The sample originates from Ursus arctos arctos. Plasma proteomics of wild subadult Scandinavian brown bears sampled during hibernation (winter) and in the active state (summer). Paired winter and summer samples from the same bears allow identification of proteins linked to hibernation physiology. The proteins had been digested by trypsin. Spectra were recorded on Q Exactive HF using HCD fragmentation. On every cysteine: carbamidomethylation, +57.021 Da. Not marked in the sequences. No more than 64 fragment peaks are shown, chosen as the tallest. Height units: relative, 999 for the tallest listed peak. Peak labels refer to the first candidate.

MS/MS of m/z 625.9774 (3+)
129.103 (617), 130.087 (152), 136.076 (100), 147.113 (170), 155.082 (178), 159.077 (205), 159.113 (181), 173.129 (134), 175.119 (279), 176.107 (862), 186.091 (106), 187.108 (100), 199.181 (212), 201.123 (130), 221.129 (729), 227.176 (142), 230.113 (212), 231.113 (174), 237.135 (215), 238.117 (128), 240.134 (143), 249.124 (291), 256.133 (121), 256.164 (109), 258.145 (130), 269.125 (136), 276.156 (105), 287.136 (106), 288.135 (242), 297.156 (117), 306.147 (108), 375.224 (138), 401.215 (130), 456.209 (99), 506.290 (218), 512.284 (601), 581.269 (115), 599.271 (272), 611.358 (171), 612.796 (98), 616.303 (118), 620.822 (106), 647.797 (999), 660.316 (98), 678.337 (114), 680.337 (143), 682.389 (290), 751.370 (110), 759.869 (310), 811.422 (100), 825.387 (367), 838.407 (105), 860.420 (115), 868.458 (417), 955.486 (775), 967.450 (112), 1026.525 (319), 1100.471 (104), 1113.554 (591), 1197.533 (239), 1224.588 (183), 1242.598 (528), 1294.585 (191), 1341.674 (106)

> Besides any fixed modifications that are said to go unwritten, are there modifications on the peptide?
None.

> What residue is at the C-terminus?
It is lysine (K).

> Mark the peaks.
y1 +K: 147.113
y2 +E: 276.156
y3 +V: 375.224
y4 +H: 512.284
y5 +V: 611.358
y6 +A: 682.389
y8 +GE: 868.458
y9 +S: 955.486
y10 +A: 1026.525
y11 +S: 1113.554
y12 +E: 1242.598
y13 +V: 1341.674
b2 +FT: 249.124
b3 +G: 306.147
y1-H2O: 129.103
y1-NH3: 130.087
y2-H2O: 258.145
y12-H2O: 1224.588
y12-H2O^2+: 612.796
b2-H2O: 231.113
b3-H2O: 288.135
a2: 221.129
internal TG: 159.077
internal SV-CO: 159.113
internal SV: 187.108
internal TGA: 230.113
internal VH: 237.135
internal GAAS: 287.136

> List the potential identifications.
- FTGAASVESASGEAVHVEK (99%)